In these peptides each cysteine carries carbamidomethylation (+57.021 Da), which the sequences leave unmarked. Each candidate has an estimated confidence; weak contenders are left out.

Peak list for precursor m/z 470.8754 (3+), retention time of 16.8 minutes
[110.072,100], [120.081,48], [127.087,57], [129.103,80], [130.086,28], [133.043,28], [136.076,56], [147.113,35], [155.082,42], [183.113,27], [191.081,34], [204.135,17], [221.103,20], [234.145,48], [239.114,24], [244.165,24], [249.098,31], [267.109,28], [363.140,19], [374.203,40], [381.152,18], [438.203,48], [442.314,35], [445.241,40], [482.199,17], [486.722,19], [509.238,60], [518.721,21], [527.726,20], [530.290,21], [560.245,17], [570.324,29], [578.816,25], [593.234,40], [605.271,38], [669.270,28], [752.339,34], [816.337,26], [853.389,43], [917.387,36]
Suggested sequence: LNEHTFCAGM[+15.9949]SK
Assignment confidence: very high, 99%
Other contenders: none close
Modified residues: oxidation on M10
Chemical formula: C58H91N17O20S2
Precursor error: -1.7 ppm
Share of listed intensity explained: 61%
Protein: Haptoglobin (HP, P00738)
Protein positions: 334-345
Neutral mass: 1409.604 Da
Peptide ends: one end was not made by the enzyme
Order not shown by the fragments: L1-E3, G9-M10
Ions assigned:
[110.072,100] immonium H, [120.081,48] immonium F, [127.087,57] ?, [129.103,80] y1-H2O, [130.086,28] y1-NH3, [133.043,28] immonium C(cam), [136.076,56] ?, [147.113,35] y1, [155.082,42] ?, [183.113,27] ?, [191.081,34] ?, [204.135,17] ?, [221.103,20] ?, [234.145,48] y2, [239.114,24] ?, [244.165,24] ?, [249.098,31] ?, [267.109,28] ?, [363.140,19] NEH-H2O internal, [374.203,40] y4-CH4SO, [381.152,18] NEH internal, [438.203,48] y4, [442.314,35] ?, [445.241,40] y5-CH4SO, [482.199,17] NEHT internal, [486.722,19] ?, [509.238,60] y5, [518.721,21] y9-H2O^2, [527.726,20] y9^2, [530.290,21] ?, [560.245,17] ?, [570.324,29] ?, [578.816,25] ?, [593.234,40] ?, [605.271,38] y6-CH4SO, [669.270,28] y6, [752.339,34] y7-CH4SO, [816.337,26] y7, [853.389,43] y8-CH4SO, [917.387,36] y8

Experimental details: The biological source of the sample is Homo sapiens. Sample details: material: sputum. Protein digestion was performed with trypsin. Measured on Q Exactive HF.